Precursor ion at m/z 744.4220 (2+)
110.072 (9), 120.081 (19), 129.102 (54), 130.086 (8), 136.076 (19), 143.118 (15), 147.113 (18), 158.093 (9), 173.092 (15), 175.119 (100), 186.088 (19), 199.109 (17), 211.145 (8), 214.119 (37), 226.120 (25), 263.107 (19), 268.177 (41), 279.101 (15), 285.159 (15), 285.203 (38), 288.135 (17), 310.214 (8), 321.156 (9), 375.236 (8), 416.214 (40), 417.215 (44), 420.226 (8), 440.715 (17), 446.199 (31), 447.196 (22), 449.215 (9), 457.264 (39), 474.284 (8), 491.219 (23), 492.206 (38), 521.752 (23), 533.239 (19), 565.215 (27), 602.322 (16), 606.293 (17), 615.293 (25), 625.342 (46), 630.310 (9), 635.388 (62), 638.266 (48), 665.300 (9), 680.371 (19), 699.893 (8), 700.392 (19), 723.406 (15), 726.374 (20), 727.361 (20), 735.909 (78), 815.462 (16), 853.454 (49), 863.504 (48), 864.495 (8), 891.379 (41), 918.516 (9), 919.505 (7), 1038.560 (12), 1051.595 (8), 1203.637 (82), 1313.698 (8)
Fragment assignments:
175.119: y1
635.388: y5
863.504: y7
1203.637: y10
602.322: y10^2
680.371: y11^2
285.203: b2
625.342: b5
853.454: b7
1051.595: b9
158.093: y1-NH3
321.156: y2-NH3
420.226: y3-NH3
268.177: b2-NH3
735.909: precursor-NH3^2
226.120: internal-PQ
136.076: immonium Y
Proposed sequence: KRPQDLDVVVYR (confident)
Calculated mass: 1486.8256 Da; Mass error: +2.6 ppm; Intensity explained: 41%; Cleavages seen: 6 of 11; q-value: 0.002; Observed mass: 1486.829 Da; Specificity: one end was not made by the enzyme; Order not shown by the fragments: P3-D5, L6-D7, V10-Y11

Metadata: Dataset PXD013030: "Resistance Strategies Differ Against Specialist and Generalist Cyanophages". Sample details: organism: Synechococcus; treatment: cyanophage infection. Proteolysis was carried out with trypsin. Run on Q Exactive, fragmented with HCD.